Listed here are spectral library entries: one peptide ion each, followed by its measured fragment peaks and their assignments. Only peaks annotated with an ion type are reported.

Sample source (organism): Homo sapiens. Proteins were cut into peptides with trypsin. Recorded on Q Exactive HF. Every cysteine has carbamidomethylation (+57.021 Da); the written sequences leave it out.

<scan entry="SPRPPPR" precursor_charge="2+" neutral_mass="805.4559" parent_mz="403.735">
<peaks>
<peak mz="112.087" intensity="21" ion="immonium R-NH3"/>
<peak mz="158.092" intensity="8" ion="y1-NH3"/>
<peak mz="175.119" intensity="100" ion="y1"/>
<peak mz="185.090" intensity="35" ion="b2"/>
<peak mz="219.627" intensity="36" ion="b4 2+"/>
<peak mz="233.642" intensity="32" ion="y4 2+"/>
<peak mz="255.145" intensity="26" ion="y2-NH3"/>
<peak mz="268.153" intensity="22" ion="b5 2+"/>
<peak mz="272.170" intensity="5" ion="y2"/>
<peak mz="341.192" intensity="45" ion="b3"/>
<peak mz="351.706" intensity="9" ion="y6-NH3 2+"/>
<peak mz="352.199" intensity="46" ion="y3-NH3"/>
<peak mz="369.224" intensity="57" ion="y3"/>
<peak mz="394.730" intensity="10" ion="precursor-H2O 2+"/>
<peak mz="449.251" intensity="21" ion="y4-NH3"/>
<peak mz="466.277" intensity="95" ion="y4"/>
<peak mz="535.299" intensity="9" ion="b5"/>
<peak mz="632.347" intensity="16" ion="b6"/>
</peaks>
</scan>
Match probability: 90%
Alternatives: PRSPPPR, 5%

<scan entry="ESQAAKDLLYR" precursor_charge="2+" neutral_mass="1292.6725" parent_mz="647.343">
<peaks>
<peak mz="101.072" intensity="49" ion="immonium Q"/>
<peak mz="102.055" intensity="10" ion="a1"/>
<peak mz="136.076" intensity="7" ion="immonium Y"/>
<peak mz="175.119" intensity="62" ion="y1"/>
<peak mz="189.087" intensity="10" ion="a2"/>
<peak mz="199.070" intensity="10" ion="b2-H2O"/>
<peak mz="216.097" intensity="16" ion="internal SQ"/>
<peak mz="327.129" intensity="59" ion="b3-H2O"/>
<peak mz="338.181" intensity="12" ion="y2"/>
<peak mz="345.142" intensity="15" ion="b3"/>
<peak mz="398.168" intensity="15" ion="b4-H2O"/>
<peak mz="404.238" intensity="9" ion="y6 2+"/>
<peak mz="475.278" intensity="13" ion="y8 2+"/>
<peak mz="530.301" intensity="13" ion="y9-H2O 2+"/>
<peak mz="530.793" intensity="16" ion="y9-NH3 2+"/>
<peak mz="564.350" intensity="65" ion="y4"/>
<peak mz="582.821" intensity="15" ion="y10 2+"/>
<peak mz="638.339" intensity="63" ion="precursor-H2O 2+"/>
<peak mz="638.828" intensity="13" ion="precursor-NH3 2+"/>
<peak mz="679.377" intensity="61" ion="y5"/>
<peak mz="712.315" intensity="10" ion="b7-H2O"/>
<peak mz="807.475" intensity="77" ion="y6"/>
<peak mz="878.512" intensity="100" ion="y7"/>
<peak mz="949.553" intensity="86" ion="y8"/>
</peaks>
</scan>
Match probability: 99%